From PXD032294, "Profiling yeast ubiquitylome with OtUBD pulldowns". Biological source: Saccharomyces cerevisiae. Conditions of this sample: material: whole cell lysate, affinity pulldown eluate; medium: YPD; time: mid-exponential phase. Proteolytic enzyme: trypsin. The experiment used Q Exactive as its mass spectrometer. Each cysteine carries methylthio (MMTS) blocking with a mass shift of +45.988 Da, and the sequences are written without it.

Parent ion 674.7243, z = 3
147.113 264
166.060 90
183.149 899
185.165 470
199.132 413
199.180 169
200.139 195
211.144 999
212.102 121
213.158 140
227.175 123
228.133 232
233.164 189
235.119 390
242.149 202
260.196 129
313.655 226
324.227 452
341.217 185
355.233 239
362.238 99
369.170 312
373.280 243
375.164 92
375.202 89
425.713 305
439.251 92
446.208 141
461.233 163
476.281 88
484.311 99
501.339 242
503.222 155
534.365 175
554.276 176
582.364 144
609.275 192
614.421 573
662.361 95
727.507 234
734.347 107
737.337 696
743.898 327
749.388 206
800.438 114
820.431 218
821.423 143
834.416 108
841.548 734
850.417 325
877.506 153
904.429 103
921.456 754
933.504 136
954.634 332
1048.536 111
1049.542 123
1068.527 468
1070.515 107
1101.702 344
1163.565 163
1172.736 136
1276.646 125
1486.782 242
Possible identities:
* VLPILPLIDDLASWNSKK: 99%
Formula: C95H156N22O26
Cleavages seen: 13 of 17
Neutral mass: 2021.151 Da
Residues whose order the peaks leave open: V1-L2, P3-I4, P6-L7, S16-K17
Peak labels: a(2) = 185.165 | y(13)(2+) = 743.898 | y(1) = 147.113 | y(13) = 1486.782 | y(7) = 820.431 | y(6) = 749.388 | y(10) = 1163.565 | b(2) = 213.158 | y(8) = 933.504 | y(11) = 1276.646 | y(9) iso1 = 1049.542 | y(14)(2+) = 800.438 | y(9) = 1048.536 | y(3) = 362.238 | y(5) = 662.361 | y(6)(2+) = 375.202 | y(4) = 476.281
Probable second peptide in the scan: PHPNYQLAFLNIIQLLK (3+, m/z 674.72): b(2) = 235.119 | y(2) = 260.196 | y(3) = 373.280 | y(4) = 501.339 | b(5) = 609.275 | y(5) = 614.421 | y(6) = 727.507 | b(6) = 737.337 | y(7) = 841.548 | b(7) = 850.417 | b(8) = 921.456 | y(8) = 954.634 | b(9) = 1068.527 | y(9) = 1101.702 | y(10) = 1172.736